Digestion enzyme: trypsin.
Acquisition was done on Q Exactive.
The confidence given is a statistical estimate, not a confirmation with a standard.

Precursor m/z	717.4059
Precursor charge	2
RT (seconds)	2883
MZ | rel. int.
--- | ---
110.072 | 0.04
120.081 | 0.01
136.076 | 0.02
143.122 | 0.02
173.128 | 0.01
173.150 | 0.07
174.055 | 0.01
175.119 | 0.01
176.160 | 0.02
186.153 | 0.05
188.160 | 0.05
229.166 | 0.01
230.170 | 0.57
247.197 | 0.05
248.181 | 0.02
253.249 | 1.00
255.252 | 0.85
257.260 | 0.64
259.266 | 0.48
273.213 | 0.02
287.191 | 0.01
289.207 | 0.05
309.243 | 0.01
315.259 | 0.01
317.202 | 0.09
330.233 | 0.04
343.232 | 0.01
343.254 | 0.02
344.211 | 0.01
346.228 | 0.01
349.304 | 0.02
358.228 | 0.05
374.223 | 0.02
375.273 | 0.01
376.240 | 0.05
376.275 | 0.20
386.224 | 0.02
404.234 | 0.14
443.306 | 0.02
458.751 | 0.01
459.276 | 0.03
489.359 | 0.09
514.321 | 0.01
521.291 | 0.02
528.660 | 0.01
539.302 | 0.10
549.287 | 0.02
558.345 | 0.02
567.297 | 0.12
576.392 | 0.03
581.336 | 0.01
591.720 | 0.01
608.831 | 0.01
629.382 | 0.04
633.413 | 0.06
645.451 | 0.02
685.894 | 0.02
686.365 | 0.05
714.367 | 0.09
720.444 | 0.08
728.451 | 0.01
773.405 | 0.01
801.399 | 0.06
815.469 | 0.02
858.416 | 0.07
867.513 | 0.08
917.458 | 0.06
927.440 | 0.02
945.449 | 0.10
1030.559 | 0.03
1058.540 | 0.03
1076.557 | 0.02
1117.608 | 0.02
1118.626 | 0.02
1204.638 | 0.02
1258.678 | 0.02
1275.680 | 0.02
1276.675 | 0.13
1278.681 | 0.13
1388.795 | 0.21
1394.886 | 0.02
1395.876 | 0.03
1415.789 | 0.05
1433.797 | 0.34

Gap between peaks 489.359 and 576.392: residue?
With a residue mass of 87.032, serine (S) matches the gap of 87.033.

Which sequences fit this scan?
(+229.16)-SSYFSGSLK(+229.16)
Reliability: confident, 99%

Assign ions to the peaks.
y1+ = 376.275 | y2+ = 489.359 | y3+ = 576.392 | y4+ = 633.413 | y5+ = 720.444 | y6+ = 867.513 | y8+ = 1117.608 | b1+ = 317.202 | b2+ = 404.234 | b3+ = 567.297 | b4+ = 714.367 | b5+ = 801.399 | b6+ = 858.416 | b7+ = 945.449 | b8+ = 1058.540 | b2-H2O+ = 386.224 | b3-H2O+ = 549.287 | b7-H2O+ = 927.440 | a1+ = 289.207 | a2+ = 376.240 | a3+ = 539.302 | a5+ = 773.405 | a7+ = 917.458 | p+ = 1433.797 | Imm-F = 120.081 | Imm-Y = 136.076 | tag ion = 230.170